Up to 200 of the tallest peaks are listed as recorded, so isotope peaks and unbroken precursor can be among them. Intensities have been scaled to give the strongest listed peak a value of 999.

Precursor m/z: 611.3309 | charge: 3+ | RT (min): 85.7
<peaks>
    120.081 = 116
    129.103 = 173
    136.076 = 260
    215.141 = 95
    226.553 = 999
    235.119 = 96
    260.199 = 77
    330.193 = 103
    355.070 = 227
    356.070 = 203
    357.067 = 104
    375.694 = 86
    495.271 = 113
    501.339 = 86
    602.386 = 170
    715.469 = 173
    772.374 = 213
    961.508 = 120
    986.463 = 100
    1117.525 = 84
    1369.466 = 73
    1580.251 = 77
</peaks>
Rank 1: HPIFYNVDMLTLQIK
Assignment confidence: 0.99
Mods: none
Monoisotopic mass: 1830.9702 Da
Explained intensity: 50%
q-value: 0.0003
Precursor neutral mass: 1830.971 Da
Residues the ladder does not order: H1-P2, I3-F4, Y5-N6, V7-D8, L12-Q13, I14-K15
Ion assignments: imm. F at 120.081 | y1-H2O at 129.103 | imm. Y at 136.076 | internal LT at 215.141 | b2 at 235.119 | y2 at 260.199 | b3-H2O at 330.193 | b4 at 495.271 | y4 at 501.339 | y5 at 602.386 | y6 at 715.469 | b6 at 772.374 | b8 at 986.463 | b9 at 1117.525

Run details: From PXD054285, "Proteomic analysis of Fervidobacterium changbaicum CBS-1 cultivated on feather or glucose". Taxonomy: Fervidobacterium changbaicum. Protease: trypsin. The mass spectrometer was Orbitrap Exploris 480.